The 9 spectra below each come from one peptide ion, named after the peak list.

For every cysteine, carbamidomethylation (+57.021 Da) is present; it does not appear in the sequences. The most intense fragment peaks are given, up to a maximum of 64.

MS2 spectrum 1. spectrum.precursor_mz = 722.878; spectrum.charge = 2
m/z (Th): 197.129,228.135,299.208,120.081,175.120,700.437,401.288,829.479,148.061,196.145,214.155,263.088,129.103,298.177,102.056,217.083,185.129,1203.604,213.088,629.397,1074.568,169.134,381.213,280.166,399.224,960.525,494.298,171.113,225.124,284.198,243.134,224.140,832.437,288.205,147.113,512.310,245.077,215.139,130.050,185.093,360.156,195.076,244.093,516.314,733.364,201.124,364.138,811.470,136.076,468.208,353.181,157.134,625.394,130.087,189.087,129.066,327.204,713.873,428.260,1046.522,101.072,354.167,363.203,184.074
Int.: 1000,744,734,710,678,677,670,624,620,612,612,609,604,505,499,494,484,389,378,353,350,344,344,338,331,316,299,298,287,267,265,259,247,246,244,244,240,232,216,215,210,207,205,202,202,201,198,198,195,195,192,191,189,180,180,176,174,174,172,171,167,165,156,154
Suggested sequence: QLENMEALDILR, probability 99%
Calculated mass: 1443.7392 Da | Share of listed intensity explained: 33% | Residues the ladder does not order: Q1-L2
Marked peaks: 101.072 = a1 | 102.056 = imm. E | 175.120 = y1 | 214.155 = a2 | 224.140 = b2-H2O | 225.124 = b2-NH3 | 288.205 = y2 | 353.181 = b3-H2O | 354.167 = b3-NH3 | 401.288 = y3 | 468.208 = b4-NH3 | 516.314 = y4 | 629.397 = y5 | 700.437 = y6 | 713.873 = parent-H2O 2+ | 811.470 = y7-H2O | 829.479 = y7 | 960.525 = y8 | 1074.568 = y9 | 1203.604 = y10

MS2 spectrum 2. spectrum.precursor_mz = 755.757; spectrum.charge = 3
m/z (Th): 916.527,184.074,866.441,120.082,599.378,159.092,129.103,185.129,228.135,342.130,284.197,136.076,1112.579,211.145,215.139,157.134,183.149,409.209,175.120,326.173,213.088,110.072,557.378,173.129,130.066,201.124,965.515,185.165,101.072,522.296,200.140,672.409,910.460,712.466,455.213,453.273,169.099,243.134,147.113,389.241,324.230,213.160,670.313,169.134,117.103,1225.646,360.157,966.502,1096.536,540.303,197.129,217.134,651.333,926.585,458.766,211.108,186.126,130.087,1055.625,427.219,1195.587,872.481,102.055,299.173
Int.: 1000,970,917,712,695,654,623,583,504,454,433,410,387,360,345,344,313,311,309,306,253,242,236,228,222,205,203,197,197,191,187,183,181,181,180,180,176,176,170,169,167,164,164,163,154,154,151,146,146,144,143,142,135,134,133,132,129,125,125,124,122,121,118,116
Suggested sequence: ELPDITIPEDILPFDLVVAR, probability 90%
Calculated mass: 2264.2304 Da | Share of listed intensity explained: 20% | Residues the ladder does not order: E1-L2, P3-D4, I5-L12, P13-F14, L16-A19
Marked peaks: 102.055 = a1 | 120.082 = imm. F | 175.120 = y1 | 215.139 = a2 | 243.134 = b2 | 427.219 = a4 | 455.213 = b4 | 458.766 = y8 2+ | 557.378 = y5 | 651.333 = b6-H2O | 672.409 = y6 | 916.527 = y8

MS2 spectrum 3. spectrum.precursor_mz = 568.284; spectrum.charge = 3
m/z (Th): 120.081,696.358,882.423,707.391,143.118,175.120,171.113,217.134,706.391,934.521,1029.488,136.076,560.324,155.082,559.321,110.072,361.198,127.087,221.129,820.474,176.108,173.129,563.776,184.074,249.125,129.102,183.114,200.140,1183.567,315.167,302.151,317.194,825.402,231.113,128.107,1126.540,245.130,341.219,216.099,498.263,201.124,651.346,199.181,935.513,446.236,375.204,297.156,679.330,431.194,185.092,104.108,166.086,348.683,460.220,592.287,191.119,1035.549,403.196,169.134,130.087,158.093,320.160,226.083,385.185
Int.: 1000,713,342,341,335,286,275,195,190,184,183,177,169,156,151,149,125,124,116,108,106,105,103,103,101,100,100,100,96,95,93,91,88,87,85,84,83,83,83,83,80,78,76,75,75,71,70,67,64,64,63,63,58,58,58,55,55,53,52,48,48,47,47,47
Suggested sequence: VAFTTGPFGEPTHWR, probability 99%
Calculated mass: 1701.8263 Da | Share of listed intensity explained: 60% | Residues the ladder does not order: V1-A2, F3-T5, P11-T12
Marked peaks: 110.072 = imm. H | 120.081 = imm. F | 127.087 = int(GP-CO) | 143.118 = a2 | 155.082 = int(GP) | 158.093 = y1-NH3 | 171.113 = b2 | 175.120 = y1 | 217.134 = int(PF-CO) | 221.129 = int(FT-CO) | 231.113 = int(FT-H2O) | 245.130 = int(PF) | 249.125 = int(FT) | 302.151 = int(GPF) | 320.160 = int(AFT) | 348.683 = y5 2+ | 361.198 = y2 | 403.196 = int(TGPF) | 431.194 = int(PFGE) | 498.263 = y3 | 563.776 = y9 2+ | 592.287 = y10 2+ | 679.330 = y5-NH3 | 696.358 = y5 | 825.402 = y6 | 882.423 = y7 | 1029.488 = y8 | 1126.540 = y9 | 1183.567 = y10

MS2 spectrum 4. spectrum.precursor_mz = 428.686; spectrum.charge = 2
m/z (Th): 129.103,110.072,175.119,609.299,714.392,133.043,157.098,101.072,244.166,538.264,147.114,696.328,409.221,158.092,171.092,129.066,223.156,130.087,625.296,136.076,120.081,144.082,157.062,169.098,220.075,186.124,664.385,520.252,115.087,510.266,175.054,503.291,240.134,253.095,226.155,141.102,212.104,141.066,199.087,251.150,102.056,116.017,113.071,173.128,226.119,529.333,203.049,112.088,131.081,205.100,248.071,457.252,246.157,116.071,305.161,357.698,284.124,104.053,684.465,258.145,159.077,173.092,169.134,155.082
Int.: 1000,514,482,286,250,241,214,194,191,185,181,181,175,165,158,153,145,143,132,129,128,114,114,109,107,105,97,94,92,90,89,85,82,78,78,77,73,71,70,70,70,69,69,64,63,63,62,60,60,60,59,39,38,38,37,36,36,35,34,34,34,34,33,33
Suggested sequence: CSAESFR, probability 99%
Calculated mass: 855.3545 Da | Share of listed intensity explained: 28% | Residues the ladder does not order: S5-F6
Marked peaks: 102.056 = imm. E | 112.088 = imm. R-NH3 | 120.081 = imm. F | 133.043 = a1 | 158.092 = y1-NH3 | 175.119 = y1 | 220.075 = a2 | 248.071 = b2 | 305.161 = y2-NH3 | 409.221 = y3 | 520.252 = y4-H2O | 538.264 = y4 | 609.299 = y5 | 696.328 = y6

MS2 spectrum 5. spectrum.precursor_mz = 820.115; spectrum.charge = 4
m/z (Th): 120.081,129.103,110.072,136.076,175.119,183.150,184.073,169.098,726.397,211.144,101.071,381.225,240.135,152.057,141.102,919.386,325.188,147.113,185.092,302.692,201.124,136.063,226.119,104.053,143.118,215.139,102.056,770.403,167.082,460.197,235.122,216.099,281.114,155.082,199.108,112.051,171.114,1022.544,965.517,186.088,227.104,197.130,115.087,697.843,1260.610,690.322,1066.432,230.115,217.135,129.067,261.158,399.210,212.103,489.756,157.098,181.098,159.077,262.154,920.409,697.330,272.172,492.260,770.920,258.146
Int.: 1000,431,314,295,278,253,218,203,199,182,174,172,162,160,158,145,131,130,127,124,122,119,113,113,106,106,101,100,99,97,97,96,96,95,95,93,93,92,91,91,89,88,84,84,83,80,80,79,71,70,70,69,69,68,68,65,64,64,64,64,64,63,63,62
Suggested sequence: RTYAS(+79.97)ENDM(+15.99)PSEGSYPINFGPAAPFTPHK, probability 85%
Calculated mass: 3276.4223 Da | Share of listed intensity explained: 44% | Residues the ladder does not order: R1-A4, S5-F19, P21-A23, P24-T26, P27-H28
Marked peaks: 102.056 = imm. E | 104.053 = imm. M | 110.072 = imm. H | 120.081 = imm. F | 129.103 = y1-H2O | 136.076 = imm. Y | 147.113 = y1 | 226.119 = int(GPA) | 240.135 = int(PAA) | 325.188 = int(PIN) | 381.225 = y3 | 460.197 = b8-H3PO4 2+ | 492.260 = b4 | 690.322 = b6-H3PO4 | 726.397 = y6 | 919.386 = b8-H3PO4 | 965.517 = y9 | 1022.544 = y10 | 1066.432 = b9-H3PO4

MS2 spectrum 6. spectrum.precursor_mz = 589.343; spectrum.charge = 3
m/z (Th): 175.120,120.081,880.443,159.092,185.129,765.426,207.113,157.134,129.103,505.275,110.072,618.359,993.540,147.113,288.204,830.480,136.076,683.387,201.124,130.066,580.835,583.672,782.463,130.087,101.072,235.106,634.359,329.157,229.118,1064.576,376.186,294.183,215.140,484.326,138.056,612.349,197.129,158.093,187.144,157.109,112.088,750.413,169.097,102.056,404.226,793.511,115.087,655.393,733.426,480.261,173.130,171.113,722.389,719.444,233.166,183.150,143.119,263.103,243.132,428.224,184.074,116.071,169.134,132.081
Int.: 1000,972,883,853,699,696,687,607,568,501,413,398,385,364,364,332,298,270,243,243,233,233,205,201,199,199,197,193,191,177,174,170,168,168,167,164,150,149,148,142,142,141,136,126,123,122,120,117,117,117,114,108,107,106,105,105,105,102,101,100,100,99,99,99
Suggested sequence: RGDVLAAWSGLRPLVR, probability 90%
Calculated mass: 1765.0111 Da | Share of listed intensity explained: 22% | Residues the ladder does not order: R1-D3, L5-A6, W8-R12, P13-V15
Marked peaks: 112.088 = imm. R-NH3 | 157.109 = y1-H2O | 158.093 = y1-NH3 | 159.092 = imm. W | 175.120 = y1 | 329.157 = b3 | 428.224 = b4 | 484.326 = y4 | 583.672 = parent-NH3 3+ | 612.349 = b6 | 655.393 = a7 | 683.387 = b7 | 719.444 = y13 2+ | 793.511 = y7-NH3

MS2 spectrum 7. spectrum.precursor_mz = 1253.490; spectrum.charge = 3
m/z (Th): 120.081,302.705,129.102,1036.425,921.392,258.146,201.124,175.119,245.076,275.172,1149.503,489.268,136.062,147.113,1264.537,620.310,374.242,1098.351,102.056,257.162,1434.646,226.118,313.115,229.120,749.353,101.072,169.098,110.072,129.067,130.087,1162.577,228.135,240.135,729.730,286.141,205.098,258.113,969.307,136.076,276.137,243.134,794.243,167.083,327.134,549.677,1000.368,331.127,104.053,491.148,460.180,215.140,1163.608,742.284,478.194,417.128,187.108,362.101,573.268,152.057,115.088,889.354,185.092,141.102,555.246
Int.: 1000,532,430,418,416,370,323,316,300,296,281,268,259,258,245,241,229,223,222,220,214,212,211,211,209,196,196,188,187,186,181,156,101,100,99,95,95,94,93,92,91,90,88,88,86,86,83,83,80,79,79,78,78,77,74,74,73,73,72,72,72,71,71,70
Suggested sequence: QPS(+79.97)PDHDEEMDDEFGASDLEGLDIDGDEMDVQK, probability 90%
Calculated mass: 3757.4445 Da | Share of listed intensity explained: 74% | Residues the ladder does not order: Q1-P2, S3-E20, G21-L22, G26-D27
Marked peaks: 101.072 = a1 | 102.056 = imm. E | 104.053 = imm. M | 110.072 = imm. H | 120.081 = imm. F | 129.067 = int(GA) | 129.102 = y1-H2O | 130.087 = y1-NH3 | 147.113 = y1 | 201.124 = int(DL-CO) | 205.098 = int(FG) | 215.140 = int(LE-CO) | 226.118 = b2 | 228.135 = int(VQ) | 229.120 = int(DL) | 243.134 = int(LE) | 245.076 = int(DE) | 257.162 = y2-H2O | 258.146 = y2-NH3 | 275.172 = y2 | 276.137 = int(FGA) | 286.141 = int(GLD) | 331.127 = int(GASD) | 362.101 = int(MDD) | 374.242 = y3 | 417.128 = int(DGDE) | 489.268 = y4 | 491.148 = int(EMDD) | 549.677 = b9-NH3 2+ | 620.310 = y5 | 729.730 = b12-H2O 2+ | 749.353 = y6 | 794.243 = b13-H2O 2+ | 921.392 = y8 | 969.307 = b8-NH3 | 1036.425 = y9 | 1098.351 = b9-NH3 | 1149.503 = y10 | 1264.537 = y11 | 1434.646 = y13

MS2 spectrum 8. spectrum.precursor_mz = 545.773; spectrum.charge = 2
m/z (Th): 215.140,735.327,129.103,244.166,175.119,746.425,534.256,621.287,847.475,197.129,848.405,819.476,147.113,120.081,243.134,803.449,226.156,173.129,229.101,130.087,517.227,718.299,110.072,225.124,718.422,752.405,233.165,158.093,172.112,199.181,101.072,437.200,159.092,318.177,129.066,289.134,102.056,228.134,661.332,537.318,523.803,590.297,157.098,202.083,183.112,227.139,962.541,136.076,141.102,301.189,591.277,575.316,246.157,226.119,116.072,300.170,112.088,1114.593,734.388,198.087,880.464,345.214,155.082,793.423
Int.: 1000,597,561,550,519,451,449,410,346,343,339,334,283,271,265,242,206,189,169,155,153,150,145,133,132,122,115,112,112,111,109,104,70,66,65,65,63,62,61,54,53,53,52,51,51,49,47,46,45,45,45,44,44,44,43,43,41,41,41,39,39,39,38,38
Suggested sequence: ELLNSPMMR, probability 99%
Calculated mass: 1089.5311 Da | Share of listed intensity explained: 44% | Residues the ladder does not order: E1-L2
Marked peaks: 102.056 = a1 | 112.088 = imm. R-NH3 | 158.093 = y1-NH3 | 175.119 = y1 | 202.083 = int(NS) | 215.140 = a2 | 225.124 = b2-H2O | 228.134 = int(LN) | 229.101 = int(PM) | 243.134 = b2 | 289.134 = y2-NH3 | 437.200 = y3 | 517.227 = y4-NH3 | 534.256 = y4 | 621.287 = y5 | 718.299 = y6-NH3 | 735.327 = y6 | 848.405 = y7

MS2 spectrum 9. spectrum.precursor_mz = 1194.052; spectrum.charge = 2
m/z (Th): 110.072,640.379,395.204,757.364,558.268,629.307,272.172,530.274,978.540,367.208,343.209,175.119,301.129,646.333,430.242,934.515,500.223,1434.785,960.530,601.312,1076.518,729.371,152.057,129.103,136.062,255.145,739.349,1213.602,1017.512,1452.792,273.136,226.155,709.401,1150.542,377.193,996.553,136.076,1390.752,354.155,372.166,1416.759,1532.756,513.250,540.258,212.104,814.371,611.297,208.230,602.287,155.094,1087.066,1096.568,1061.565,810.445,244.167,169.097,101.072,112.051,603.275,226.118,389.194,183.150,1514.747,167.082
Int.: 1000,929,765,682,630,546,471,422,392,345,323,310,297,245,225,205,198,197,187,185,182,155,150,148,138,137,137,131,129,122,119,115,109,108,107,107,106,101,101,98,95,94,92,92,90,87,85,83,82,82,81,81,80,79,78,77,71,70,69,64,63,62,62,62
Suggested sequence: TGVHYAQPYLT(+79.97)PATS(+79.97)PLSAPR, probability 85%
Calculated mass: 2386.0760 Da | Share of listed intensity explained: 74% | Residues the ladder does not order: T1-H4, P8-T11, P12-S15, P16-L17
Marked peaks: 101.072 = imm. Q | 110.072 = imm. H | 136.076 = imm. Y | 169.097 = int(PA) | 175.119 = y1 | 226.118 = int(QP) | 255.145 = y2-NH3 | 272.172 = y2 | 273.136 = int(HY-CO) | 301.129 = int(HY) | 343.209 = y3 | 367.208 = a4 | 372.166 = int(HYA) | 377.193 = b4-H2O | 395.204 = b4 | 430.242 = y4 | 500.223 = int(HYAQ) | 530.274 = a5 | 540.258 = b5-H2O | 558.268 = b5 | 601.312 = a6 | 611.297 = b6-H2O | 629.307 = b6 | 640.379 = y6 | 709.401 = y7-H3PO4 | 729.371 = a7 | 739.349 = b7-H2O | 757.364 = b7 | 810.445 = y8-H3PO4 | 978.540 = y10-H3PO4 | 1076.518 = y10 | 1213.602 = b11-H3PO4 | 1532.756 = y14-H3PO4

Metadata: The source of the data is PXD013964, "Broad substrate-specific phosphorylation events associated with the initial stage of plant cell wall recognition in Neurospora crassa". The specimen is from Neurospora crassa. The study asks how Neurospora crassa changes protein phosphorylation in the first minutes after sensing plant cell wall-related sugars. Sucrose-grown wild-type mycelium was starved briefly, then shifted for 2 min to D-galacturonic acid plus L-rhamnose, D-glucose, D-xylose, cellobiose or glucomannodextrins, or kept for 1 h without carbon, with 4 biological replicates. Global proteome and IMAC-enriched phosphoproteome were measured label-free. The peptides come from proteins digested with trypsin. Mass spectrometer used: Q Exactive.